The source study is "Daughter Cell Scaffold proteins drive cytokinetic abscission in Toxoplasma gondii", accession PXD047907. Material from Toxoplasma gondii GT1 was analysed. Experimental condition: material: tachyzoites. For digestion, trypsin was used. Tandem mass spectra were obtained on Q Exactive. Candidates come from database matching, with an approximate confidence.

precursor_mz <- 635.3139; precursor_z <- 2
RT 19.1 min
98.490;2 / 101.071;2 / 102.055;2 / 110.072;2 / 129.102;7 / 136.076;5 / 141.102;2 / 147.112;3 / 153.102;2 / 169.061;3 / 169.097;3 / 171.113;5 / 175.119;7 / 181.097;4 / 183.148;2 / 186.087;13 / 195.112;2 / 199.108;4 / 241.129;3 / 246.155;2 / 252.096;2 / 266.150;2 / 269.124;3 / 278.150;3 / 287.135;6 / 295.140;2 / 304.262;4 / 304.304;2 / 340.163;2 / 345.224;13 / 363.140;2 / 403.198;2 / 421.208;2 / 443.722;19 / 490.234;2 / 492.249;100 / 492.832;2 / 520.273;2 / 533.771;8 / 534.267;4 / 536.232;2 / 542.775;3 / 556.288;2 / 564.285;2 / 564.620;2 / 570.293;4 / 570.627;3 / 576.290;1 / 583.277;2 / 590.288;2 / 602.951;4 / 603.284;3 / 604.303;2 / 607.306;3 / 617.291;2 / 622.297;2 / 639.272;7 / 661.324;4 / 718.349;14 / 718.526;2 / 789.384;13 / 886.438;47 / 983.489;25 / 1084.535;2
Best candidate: ANTPPAGGSGDLGR - 99%
Share of listed intensity explained: 76% | Bonds covered: 9 of 13 | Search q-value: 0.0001
Marked peaks: 492.25 y11++ | 886.44 y10+ | 983.49 y11+ | 443.72 y10++ | 718.35 y8+ | 789.38 y9+ | 345.22 y3+ | 186.09 b2+ | 533.77 y12-H2O++ | 175.12 y1+ | 287.14 b3+ | 171.11 int. LG | 199.11 int. TP | 534.27 b6-H2O+ | 181.10 int. TP-H2O | 661.32 y7+ | 542.78 y12++ | 169.10 int. PA | 269.12 b3-H2O+ | 169.06 b2-NH3+ | 266.15 int. PPA | 604.30 y6+ | 141.10 int. PA-CO | 195.11 int. PP | 1084.54 y12+